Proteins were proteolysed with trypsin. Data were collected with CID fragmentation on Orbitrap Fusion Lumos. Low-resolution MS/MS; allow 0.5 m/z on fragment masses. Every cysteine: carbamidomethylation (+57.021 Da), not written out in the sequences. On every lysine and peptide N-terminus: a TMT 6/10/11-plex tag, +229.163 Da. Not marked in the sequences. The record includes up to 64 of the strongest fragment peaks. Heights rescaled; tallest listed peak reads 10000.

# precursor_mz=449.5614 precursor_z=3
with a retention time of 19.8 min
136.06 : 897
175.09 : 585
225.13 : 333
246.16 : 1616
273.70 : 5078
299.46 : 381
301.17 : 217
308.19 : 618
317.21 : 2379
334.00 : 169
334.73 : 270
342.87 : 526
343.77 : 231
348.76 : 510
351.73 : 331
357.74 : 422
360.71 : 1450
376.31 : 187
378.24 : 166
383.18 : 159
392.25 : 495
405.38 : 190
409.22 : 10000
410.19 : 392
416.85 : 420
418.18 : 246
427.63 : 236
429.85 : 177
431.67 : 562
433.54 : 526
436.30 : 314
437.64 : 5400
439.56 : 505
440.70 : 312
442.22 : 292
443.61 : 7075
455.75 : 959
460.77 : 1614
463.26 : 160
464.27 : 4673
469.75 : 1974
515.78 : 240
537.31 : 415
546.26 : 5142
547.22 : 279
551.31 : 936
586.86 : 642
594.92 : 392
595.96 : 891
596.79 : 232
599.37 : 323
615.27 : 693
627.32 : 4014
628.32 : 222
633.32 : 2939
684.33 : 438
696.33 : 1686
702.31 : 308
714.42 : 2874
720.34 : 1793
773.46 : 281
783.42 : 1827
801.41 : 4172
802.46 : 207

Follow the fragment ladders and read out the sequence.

Precursor m/z 449.5614 at 3+ works out to 1345.662 Da neutral mass.

The y-ion series, read from the C-terminus, with a start of 19.018 (water plus a proton):
y1 175.09: +156.07 = R
y2 246.16: +71.07 = A
y3 409.22: +163.06 = Y
y4 546.26: +137.04 = H
y5 633.32: +87.06 = S
y6 720.34: +87.02 = S
Intact peptide (MH+) less the final y ion: 626.33 = a gap of unknown composition

We read the b series from the N-terminus, starting from a proton (1.007):
b2 464.27: +463.26 = a gap that may be A + Y, or F + S, or H + P, or M(+15.99) + S, after taking off the terminal +229.16 (this step gives no order)
b3 627.32: +163.05 = Y
b4 714.42: +87.10 = S
b5 801.41: +86.99 = S

The steps fix <gap 463.26>YSSHYAR, where a mass stands for residues that they leave open.

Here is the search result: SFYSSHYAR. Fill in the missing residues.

463.26 Da is [TMT6plex]-SF, whose residues add up to 463.263.
Total: 1345.662 Da calculated, 1345.662 Da from the precursor.

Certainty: very strong
Fragment ions: 175.09 [y1+], 246.16 [y2+], 409.22 [y3+], 546.26 [y4+], 273.70 [y4++], 633.32 [y5+], 720.34 [y6+], 360.71 [y6++], 442.22 [y7++], 515.78 [y8++], 464.27 [b2+], 627.32 [b3+], 714.42 [b4+], 357.74 [b4++], 801.41 [b5+], 469.75 [b6++], 551.31 [b7++], 586.86 [b8++], 615.27 [y5-H2O+], 702.31 [y6-H2O+], 696.33 [b4-H2O+], 783.42 [b5-H2O+], 460.77 [b6-H2O++], 436.30 [a2+], 599.37 [a3+], 317.21 [b1+ or y5++], 443.61 [precursor-H2O+++], 136.06 [immonium Y], 410.19 [y3+ isotope], 547.22 [y4+ isotope], 628.32 [b3+ isotope], 802.46 [b5+ isotope]